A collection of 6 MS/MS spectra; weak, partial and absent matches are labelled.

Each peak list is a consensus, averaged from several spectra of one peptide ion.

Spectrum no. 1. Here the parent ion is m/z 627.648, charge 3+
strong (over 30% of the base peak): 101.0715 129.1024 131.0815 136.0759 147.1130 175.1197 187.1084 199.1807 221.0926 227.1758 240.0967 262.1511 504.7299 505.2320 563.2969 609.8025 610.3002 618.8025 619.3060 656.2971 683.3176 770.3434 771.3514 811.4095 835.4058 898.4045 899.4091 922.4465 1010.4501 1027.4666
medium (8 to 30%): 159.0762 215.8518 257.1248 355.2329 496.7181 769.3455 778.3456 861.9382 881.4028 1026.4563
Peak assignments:
  175.1197 y1
  563.2969 y5
  811.4095 y14^2
  861.9382 y15^2
  159.0762 b2
  610.3002 b11^2
  131.0815 a2
  101.0715 imm. Q
  136.0759 imm. Y
Peptide matches:
- SATSAQRPYQEVGAM[Oxidation]IR | 0.90
Cleavages seen: 5 of 16 | Source protein: Uxu operon transcriptional regulator (uxuR, P39161) | Species: Escherichia coli | Order taken from the database: S1-A2, S4-E11, G13-I16

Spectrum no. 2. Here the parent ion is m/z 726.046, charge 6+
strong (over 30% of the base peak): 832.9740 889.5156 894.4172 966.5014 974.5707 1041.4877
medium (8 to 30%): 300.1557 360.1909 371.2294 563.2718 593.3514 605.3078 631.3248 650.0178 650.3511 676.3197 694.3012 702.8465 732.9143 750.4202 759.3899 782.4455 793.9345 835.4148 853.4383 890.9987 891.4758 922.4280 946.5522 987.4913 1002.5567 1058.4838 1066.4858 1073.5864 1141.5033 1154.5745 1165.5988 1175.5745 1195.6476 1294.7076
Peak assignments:
  750.4202 y15^2
  793.9345 y16^2
  853.4383 b7
  702.8465 b12^2
  759.3899 b13^2
  835.4148 b7-H2O
Peptide matches:
- RISEETHHALTELSTNAGYPITETLSGSGDLGQVLVDAIKK | 0.60

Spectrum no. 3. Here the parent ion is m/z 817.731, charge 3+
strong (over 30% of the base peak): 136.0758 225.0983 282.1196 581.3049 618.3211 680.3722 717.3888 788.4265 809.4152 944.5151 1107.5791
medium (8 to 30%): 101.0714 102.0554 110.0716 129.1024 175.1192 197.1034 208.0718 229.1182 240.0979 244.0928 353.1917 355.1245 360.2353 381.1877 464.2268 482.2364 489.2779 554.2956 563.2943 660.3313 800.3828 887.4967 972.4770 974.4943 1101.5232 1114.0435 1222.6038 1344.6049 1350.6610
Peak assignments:
  360.2353 y3
  489.2779 y4
  618.3211 y5
  717.3888 y6
  788.4265 y7
  887.4967 y8
  944.5151 y9
  1107.5791 y10
  554.2956 y10^2
  1222.6038 y11
  1350.6610 y12
  1114.0435 y20^2
  225.0983 b2
  282.1196 b3
  381.1877 b4
  482.2364 b5
  581.3049 b6
  680.3722 b7
  809.4152 b8
  972.4770 b9
  1101.5232 b10
  1344.6049 b12
  129.1024 y1-H2O
  464.2268 b5-H2O
  563.2943 b6-H2O
  197.1034 a2
  353.1917 a4
  229.1182 int VE
  244.0928 int QD
  101.0714 imm. Q
  102.0554 imm. E
  110.0716 imm. H
  136.0758 imm. Y
Peptide matches:
- SHGVTVVEYEQDYGVAVEEGRK | 0.99
Cleavages seen: 18 of 21 | Source protein: D-serine dehydratase (dsdA, P00926) | Species: Escherichia coli | Order taken from the database: S1-H2, G20-K22

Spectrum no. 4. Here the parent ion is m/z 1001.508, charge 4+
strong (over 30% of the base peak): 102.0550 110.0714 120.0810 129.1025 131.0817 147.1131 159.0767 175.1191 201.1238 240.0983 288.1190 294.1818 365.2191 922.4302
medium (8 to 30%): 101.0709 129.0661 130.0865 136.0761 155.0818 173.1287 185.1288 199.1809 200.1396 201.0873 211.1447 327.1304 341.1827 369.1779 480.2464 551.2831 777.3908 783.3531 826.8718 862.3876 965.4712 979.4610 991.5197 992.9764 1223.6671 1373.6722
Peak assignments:
  147.1131 y1
  294.1818 y2
  365.2191 y3
  480.2464 y4
  551.2831 y5
  159.0767 b2
  288.1190 b3
  129.1025 y1-H2O
  130.0865 y1-NH3
  1373.6722 y13-CH4SO
  131.0817 a2
  173.1287 int SL-CO
  185.1288 int LA
  201.0873 int AE
  201.1238 int SL
  211.1447 int PL
  101.0709 imm. Q
  102.0550 imm. E
  110.0714 imm. H
  120.0810 imm. F
Peptide matches:
- SAEQSLINLATDHLDLLLIHRPDPLM[Oxidation]DADEVADAFK | 0.60

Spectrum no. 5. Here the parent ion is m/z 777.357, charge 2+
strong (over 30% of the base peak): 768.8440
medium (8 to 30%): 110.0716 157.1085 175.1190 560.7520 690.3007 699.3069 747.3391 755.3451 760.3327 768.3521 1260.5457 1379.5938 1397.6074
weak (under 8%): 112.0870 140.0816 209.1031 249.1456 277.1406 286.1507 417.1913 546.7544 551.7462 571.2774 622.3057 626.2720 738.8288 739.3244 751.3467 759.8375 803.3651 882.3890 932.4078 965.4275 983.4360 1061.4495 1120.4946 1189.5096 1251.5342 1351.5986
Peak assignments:
  175.1190 y1
  571.2774 y4
  803.3651 y6
  932.4078 y7
  1061.4495 y8
  1189.5096 y9
  1260.5457 y10
  1397.6074 y11
  699.3069 y11^2
  622.3057 b5
  751.3467 b6
  882.3890 b7
  983.4360 b8
  1120.4946 b9
  560.7520 b9^2
  1251.5342 b10
  626.2720 b10^2
  1379.5938 b11
  690.3007 b11^2
  157.1085 y1-H2O
  286.1507 y2-NH3
  417.1913 y3-NH3
  277.1406 b2-NH3
  965.4275 b8-H2O
  551.7462 b9-H2O^2
  1351.5986 a11
  768.3521 p-H2O^2
  768.8440 p-NH3^2
  209.1031 int HA
  110.0716 imm. H
  112.0870 imm. R-NH3
Peptide matches:
- RHAQEEMTHMQR | 0.99
Cleavages seen: 11 of 11 | Source protein: Bacterial non-heme ferritin (ftnA, P0A998) | Species: Escherichia coli | Order taken from the database: none

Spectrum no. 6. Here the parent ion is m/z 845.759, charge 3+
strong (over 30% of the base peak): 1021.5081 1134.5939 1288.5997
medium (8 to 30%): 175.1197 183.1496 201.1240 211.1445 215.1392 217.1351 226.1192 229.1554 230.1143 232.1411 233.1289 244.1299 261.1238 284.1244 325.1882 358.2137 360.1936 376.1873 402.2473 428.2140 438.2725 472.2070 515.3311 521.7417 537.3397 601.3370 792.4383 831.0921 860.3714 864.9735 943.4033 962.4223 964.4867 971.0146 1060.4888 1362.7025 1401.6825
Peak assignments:
  175.1197 y1
  232.1411 y2
  402.2473 y4
  515.3311 y5
  792.4383 y7
  964.4867 y9
  1021.5081 y10
  1134.5939 y11
  1362.7025 y13
  860.3714 b8
  1060.4888 b10
  1288.5997 b12
  1401.6825 b13
  864.9735 y17-H2O^2
  943.4033 b9-H2O
  472.2070 b9-H2O^2
  521.7417 b10-H2O^2
  201.1240 int TV
  230.1143 int GAT
Peptide matches:
- RNTMDNGATVLDILGGDNYLGLGR | 0.99
Cleavages seen: 12 of 23 | Source protein: Phosphoglycerol transferase I (mdoB, P39401) | Species: Escherichia coli | Order taken from the database: R1-A8, T9-V10, G16-D17, N18-Y19, G21-L22

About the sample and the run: The sample under study is from Escherichia coli. Fragmented using HCD.